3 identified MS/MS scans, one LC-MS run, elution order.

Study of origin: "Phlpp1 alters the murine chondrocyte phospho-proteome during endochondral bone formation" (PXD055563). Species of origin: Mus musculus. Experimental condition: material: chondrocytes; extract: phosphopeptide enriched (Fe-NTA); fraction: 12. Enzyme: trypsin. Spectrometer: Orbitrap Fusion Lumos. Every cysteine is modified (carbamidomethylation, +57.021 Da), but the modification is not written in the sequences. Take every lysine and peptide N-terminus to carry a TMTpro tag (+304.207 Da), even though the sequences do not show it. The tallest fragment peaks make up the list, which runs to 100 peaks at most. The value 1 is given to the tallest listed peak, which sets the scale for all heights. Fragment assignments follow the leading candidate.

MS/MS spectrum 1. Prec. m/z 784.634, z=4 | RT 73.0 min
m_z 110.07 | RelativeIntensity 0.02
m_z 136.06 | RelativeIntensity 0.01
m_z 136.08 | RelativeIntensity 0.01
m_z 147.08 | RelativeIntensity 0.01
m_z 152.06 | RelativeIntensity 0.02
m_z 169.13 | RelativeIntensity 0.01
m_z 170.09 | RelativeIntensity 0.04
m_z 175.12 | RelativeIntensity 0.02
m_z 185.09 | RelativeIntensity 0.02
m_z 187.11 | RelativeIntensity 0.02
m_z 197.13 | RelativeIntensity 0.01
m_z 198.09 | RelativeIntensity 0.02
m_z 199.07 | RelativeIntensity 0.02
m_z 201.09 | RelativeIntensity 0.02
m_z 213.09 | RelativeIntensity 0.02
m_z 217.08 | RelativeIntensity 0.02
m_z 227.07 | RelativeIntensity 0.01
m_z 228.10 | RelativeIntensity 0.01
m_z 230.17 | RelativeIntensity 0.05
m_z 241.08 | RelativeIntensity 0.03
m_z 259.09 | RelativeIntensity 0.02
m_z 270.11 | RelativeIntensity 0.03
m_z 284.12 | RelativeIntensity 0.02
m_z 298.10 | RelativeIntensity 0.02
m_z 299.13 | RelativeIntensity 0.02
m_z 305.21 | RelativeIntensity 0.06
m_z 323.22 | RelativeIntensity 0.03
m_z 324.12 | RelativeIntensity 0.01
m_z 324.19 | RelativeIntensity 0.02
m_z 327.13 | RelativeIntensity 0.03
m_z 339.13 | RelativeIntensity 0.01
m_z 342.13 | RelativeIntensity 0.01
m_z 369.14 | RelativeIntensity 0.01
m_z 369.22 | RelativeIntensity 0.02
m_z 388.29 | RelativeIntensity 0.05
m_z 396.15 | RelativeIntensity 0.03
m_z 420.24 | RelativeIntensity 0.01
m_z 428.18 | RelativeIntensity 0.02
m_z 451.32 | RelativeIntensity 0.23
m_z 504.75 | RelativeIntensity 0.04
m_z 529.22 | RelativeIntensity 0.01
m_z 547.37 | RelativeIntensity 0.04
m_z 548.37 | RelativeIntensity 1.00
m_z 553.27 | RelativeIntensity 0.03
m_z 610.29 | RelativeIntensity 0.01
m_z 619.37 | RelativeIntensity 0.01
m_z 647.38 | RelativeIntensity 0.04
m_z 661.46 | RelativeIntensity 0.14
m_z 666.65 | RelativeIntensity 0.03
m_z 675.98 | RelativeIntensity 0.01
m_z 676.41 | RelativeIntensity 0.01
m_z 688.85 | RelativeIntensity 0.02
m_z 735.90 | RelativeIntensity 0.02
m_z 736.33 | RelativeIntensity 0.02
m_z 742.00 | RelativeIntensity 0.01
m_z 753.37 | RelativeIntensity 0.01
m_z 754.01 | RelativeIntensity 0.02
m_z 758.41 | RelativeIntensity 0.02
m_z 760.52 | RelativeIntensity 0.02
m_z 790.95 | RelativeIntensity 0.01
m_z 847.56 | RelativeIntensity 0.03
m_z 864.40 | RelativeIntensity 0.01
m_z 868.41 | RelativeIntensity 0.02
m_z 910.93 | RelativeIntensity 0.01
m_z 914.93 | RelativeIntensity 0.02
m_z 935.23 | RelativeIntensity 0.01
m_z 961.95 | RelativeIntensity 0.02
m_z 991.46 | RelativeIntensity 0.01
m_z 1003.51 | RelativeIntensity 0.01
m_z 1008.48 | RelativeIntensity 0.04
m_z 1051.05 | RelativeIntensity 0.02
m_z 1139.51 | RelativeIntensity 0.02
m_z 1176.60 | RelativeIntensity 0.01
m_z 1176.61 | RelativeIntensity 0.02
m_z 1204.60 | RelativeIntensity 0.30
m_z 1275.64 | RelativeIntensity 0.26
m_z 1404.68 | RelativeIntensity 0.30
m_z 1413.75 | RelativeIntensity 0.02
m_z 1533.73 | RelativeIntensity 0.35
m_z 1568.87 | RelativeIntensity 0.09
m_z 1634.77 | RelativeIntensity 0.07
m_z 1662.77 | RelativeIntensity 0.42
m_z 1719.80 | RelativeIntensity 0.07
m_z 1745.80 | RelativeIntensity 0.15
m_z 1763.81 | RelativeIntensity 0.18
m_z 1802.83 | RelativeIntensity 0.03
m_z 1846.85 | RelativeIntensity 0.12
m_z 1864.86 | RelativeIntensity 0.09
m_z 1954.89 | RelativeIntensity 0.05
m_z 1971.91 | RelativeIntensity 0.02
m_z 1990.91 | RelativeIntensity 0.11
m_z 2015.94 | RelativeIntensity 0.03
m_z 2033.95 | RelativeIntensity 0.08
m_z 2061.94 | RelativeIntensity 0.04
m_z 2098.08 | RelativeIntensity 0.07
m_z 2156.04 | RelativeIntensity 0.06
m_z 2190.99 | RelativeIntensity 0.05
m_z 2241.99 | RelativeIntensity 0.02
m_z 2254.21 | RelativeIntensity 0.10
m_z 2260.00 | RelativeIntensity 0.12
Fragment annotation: 451.32 is y1, 548.37 is y2, 661.46 is y3, 760.52 is y4, 847.56 is y5, 647.38 is b3, 324.19 is b3++, 1008.48 is b6, 504.75 is b6++, 553.27 is b7++, 1204.60 is b8, 1275.64 is b9, 1404.68 is b10, 1533.73 is b11, 1662.77 is b12, 1763.81 is b13, 1864.86 is b14, 991.46 is b6-NH3, 1745.80 is b13-H2O, 1846.85 is b14-H2O, 1990.91 is b16-H3PO4, 2061.94 is b17-H3PO4, 2190.99 is b18-H3PO4, 1139.51 is b19-H3PO4++, 1176.61 is a8, 1634.77 is a12, 169.13 is internal PV-CO, 185.09 is internal SP, 187.11 is internal SV, 197.13 is internal PV, 199.07 is internal ES-H2O, 201.09 is internal AE, 217.08 is internal ES, 241.08 is internal EE-H2O, 259.09 is internal EE, 305.21 is tag ion
Sequence: RADNCSPVAEEETTGS(ph)AESVLPK (0.90); else RADNCSPVAEEETT(ph)GSAESVLPK (0.05)
Too few site-determining ions to place the modification firmly.
Formula: C115[13C]14H214N31[15N]4O50PS; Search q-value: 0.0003; Protein match: Protein TANC1 (Tanc1, Q0VGY8); Position in protein: 262-284

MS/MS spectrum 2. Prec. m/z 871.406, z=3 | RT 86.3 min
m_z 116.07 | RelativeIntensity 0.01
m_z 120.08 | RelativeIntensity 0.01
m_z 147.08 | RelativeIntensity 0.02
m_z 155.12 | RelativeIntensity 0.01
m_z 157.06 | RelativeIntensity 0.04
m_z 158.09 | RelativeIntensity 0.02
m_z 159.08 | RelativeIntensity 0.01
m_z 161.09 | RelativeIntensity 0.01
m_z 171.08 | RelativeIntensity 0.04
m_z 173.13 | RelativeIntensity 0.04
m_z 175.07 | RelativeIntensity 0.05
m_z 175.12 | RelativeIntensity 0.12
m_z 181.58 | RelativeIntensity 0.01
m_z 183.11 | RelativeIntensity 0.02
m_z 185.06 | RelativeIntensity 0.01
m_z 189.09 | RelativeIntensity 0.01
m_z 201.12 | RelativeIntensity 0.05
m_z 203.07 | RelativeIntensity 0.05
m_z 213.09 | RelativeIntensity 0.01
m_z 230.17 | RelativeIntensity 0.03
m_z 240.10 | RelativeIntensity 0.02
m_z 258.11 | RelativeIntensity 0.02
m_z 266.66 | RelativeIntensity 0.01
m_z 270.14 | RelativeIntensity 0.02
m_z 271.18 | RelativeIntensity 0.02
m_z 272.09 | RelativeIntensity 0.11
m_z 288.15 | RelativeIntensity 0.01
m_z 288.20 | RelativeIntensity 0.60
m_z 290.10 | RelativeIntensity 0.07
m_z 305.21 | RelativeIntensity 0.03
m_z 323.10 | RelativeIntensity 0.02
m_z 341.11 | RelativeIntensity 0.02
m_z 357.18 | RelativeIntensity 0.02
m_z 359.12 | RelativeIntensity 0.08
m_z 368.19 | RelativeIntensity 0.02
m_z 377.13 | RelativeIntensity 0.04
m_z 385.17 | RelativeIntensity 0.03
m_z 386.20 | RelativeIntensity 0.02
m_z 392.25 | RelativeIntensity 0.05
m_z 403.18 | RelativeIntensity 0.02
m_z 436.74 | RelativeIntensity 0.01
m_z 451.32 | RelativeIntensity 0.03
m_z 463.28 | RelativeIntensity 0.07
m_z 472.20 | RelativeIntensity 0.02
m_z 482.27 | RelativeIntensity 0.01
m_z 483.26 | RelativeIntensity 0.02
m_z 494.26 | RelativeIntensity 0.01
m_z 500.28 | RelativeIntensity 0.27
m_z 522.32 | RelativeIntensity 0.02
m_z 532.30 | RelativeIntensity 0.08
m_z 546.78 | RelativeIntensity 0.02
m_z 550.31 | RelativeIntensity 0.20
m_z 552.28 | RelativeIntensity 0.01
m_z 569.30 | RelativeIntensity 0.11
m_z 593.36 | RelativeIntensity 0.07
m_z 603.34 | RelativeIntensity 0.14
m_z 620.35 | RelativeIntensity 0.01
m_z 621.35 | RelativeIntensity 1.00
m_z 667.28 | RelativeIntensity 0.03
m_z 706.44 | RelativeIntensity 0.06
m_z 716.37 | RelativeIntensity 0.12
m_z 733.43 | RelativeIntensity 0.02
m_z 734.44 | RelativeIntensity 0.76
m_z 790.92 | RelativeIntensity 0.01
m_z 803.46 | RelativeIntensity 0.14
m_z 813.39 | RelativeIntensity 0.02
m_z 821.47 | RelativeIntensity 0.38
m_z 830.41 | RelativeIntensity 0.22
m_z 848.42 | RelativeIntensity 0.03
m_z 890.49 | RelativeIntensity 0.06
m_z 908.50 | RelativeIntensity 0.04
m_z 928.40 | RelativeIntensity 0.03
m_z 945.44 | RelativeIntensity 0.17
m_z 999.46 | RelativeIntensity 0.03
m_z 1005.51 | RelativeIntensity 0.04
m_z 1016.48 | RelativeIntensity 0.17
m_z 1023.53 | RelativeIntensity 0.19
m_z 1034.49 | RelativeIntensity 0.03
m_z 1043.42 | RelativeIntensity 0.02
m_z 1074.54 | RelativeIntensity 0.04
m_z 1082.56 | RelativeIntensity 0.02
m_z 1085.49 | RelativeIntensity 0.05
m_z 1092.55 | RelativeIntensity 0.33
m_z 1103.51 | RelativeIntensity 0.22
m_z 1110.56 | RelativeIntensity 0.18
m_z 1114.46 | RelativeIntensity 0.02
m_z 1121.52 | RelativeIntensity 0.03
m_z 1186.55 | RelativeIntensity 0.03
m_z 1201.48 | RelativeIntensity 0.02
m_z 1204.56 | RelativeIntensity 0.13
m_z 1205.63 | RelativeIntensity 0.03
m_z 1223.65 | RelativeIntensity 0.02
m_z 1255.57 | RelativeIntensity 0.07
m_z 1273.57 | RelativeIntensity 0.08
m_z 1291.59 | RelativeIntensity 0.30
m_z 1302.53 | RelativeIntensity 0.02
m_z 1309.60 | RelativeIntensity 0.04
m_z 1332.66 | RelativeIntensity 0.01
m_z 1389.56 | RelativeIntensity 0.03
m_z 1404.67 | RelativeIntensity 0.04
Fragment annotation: 175.12 is y1, 288.20 is y2, 500.28 is y4, 667.28 is y5, 1043.42 is y8, 1114.46 is y9, 1201.48 is y10, 1302.53 is y11, 1389.56 is y12, 392.25 is b1, 463.28 is b2, 550.31 is b3, 621.35 is b4, 734.44 is b5, 821.47 is b6, 908.50 is b7, 1023.53 is b8, 1110.56 is b9, 1223.65 is b10, 158.09 is y1-NH3, 271.18 is y2-NH3, 386.20 is y3-NH3, 482.27 is y4-H2O, 483.26 is y4-NH3, 569.30 is y5-H3PO4, 716.37 is y6-H3PO4, 830.41 is y7-H3PO4, 945.44 is y8-H3PO4, 1016.48 is y9-H3PO4, 1103.51 is y10-H3PO4, 1204.56 is y11-H3PO4, 1291.59 is y12-H3PO4, 1404.67 is y13-H3PO4, 532.30 is b3-H2O, 603.34 is b4-H2O, 803.46 is b6-H2O, 890.49 is b7-H2O, 1005.51 is b8-H2O, 1092.55 is b9-H2O, 1205.63 is b10-H2O, 522.32 is a3, 593.36 is a4, 706.44 is a5, 1082.56 is a9, 147.08 is internal SS-CO, 157.06 is internal SS-H2O, 159.08 is internal AS, 161.09 is internal ST-CO, 171.08 is internal ST-H2O, 173.13 is internal IS-CO, 175.07 is internal SS, 183.11 is internal IS-H2O, 185.06 is internal SD-H2O, 189.09 is internal ST, 201.12 is internal IS, 203.07 is internal SD, 213.09 is internal PD, 270.14 is internal ISS-H2O, 272.09 is internal SSD-H2O, 288.15 is internal ISS, 290.10 is internal SSD, 377.13 is internal SSDS, 403.18 is internal ISSD, 120.08 is F immonium, 305.21 is tag ion
Sequence: SASAISSDSISTSADNFS(ph)PDLR (0.99)
Formula: C99[13C]7H172N27[15N]2O45P; Protein match: Phosphatidylinositol-3,5-bisphosphate 3-phosphatase MTMR2 (Mtmr2, Q9Z2D1); Position in protein: 41-62

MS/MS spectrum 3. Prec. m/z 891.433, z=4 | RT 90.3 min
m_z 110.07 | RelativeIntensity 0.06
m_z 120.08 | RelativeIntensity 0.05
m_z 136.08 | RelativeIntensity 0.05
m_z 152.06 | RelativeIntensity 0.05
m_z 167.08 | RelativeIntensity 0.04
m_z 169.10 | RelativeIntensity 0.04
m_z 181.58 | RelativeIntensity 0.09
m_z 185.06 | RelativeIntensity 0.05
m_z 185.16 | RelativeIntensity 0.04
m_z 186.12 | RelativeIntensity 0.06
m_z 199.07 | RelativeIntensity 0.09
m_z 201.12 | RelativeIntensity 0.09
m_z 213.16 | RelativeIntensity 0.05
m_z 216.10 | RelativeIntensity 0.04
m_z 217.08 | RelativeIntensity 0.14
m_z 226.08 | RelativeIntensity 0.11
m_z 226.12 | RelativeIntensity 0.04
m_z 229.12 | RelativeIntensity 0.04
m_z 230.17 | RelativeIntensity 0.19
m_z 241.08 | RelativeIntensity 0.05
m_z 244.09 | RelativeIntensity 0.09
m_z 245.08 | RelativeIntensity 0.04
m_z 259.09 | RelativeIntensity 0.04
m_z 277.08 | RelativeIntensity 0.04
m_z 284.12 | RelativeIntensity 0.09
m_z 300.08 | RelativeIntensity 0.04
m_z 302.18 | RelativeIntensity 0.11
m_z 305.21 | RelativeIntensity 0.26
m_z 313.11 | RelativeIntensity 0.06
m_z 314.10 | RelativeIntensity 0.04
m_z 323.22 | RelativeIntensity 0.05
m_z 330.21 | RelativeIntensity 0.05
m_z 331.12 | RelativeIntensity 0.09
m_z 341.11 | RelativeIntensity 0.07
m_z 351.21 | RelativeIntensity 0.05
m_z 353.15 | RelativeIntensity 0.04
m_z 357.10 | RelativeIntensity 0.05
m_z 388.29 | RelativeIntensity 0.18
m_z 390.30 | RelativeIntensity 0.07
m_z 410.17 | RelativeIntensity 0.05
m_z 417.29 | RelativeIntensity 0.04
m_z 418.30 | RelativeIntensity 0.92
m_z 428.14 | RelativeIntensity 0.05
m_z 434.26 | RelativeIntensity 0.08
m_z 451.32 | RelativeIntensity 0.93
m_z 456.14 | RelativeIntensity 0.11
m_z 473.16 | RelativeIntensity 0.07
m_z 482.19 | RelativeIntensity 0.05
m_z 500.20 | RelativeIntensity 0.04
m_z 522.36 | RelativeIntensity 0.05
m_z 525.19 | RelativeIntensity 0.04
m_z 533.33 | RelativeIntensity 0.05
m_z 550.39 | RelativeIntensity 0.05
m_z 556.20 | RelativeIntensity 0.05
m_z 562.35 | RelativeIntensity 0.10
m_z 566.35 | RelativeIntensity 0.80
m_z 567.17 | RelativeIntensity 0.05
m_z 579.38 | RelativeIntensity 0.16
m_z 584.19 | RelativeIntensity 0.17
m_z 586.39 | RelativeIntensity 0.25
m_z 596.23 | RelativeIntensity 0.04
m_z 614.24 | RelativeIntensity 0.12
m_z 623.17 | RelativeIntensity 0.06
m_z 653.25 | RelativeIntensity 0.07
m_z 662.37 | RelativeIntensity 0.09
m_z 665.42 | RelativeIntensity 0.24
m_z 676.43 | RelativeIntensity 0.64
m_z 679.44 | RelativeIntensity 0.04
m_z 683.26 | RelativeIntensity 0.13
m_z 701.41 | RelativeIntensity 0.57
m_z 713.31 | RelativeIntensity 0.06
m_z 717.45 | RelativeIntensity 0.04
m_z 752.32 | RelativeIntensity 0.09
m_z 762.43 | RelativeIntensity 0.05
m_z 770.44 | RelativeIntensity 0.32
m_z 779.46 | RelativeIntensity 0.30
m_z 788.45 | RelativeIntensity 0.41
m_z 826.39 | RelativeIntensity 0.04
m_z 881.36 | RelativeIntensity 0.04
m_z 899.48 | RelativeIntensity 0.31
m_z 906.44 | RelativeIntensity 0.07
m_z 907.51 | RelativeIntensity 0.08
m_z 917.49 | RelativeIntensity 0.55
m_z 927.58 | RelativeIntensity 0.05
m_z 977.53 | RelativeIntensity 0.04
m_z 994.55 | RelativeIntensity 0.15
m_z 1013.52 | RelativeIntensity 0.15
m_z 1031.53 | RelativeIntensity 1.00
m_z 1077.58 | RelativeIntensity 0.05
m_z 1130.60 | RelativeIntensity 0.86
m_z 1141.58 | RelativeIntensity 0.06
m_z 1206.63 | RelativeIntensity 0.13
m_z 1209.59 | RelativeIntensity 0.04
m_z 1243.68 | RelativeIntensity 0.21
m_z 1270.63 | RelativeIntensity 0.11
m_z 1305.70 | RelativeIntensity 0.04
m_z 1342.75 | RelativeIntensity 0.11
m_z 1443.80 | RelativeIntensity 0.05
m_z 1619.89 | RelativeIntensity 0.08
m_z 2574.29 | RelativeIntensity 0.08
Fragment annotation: 451.32 is y1, 566.35 is y2, 665.42 is y3, 779.46 is y4, 907.51 is y5, 994.55 is y6, 1141.58 is y7, 1270.63 is y8, 418.30 is b1, 586.39 is b3, 701.41 is b4, 788.45 is b5, 917.49 is b6, 1031.53 is b7, 1130.60 is b8, 1243.68 is b9, 1342.75 is b10, 1443.80 is b11, 762.43 is y4-NH3, 977.53 is y6-NH3, 1077.58 is y7-CH4SO, 1206.63 is y8-CH4SO, 1305.70 is y9-CH4SO, 770.44 is b5-H2O, 899.48 is b6-H2O, 1013.52 is b7-H2O, 390.30 is a1, 169.10 is internal PA, 185.16 is internal VL-CO, 199.07 is internal SE-H2O, 201.12 is internal VT, 213.16 is internal VL, 216.10 is internal SQ, 217.08 is internal SE, 226.08 is internal EN-H2O, 229.12 is internal VE, 244.09 is internal EN, 277.08 is internal EM(ox), 284.12 is internal PAD, 313.11 is internal SEN-H2O, 331.12 is internal SEN, 500.20 is internal PADSE, 614.24 is internal PADSEN, 623.17 is internal PS(ph)QDD, 305.21 is tag ion
Sequence: LPADSENVLVTPS(ph)QDDQVEM(ox)SQNVDK (0.85); else LPADSENVLVT(ph)PSQDDQVEM(ox)SQNVDK (0.15)
Too few site-determining ions to place the modification firmly.
Formula: C134[13C]14H243N34[15N]4O58PS; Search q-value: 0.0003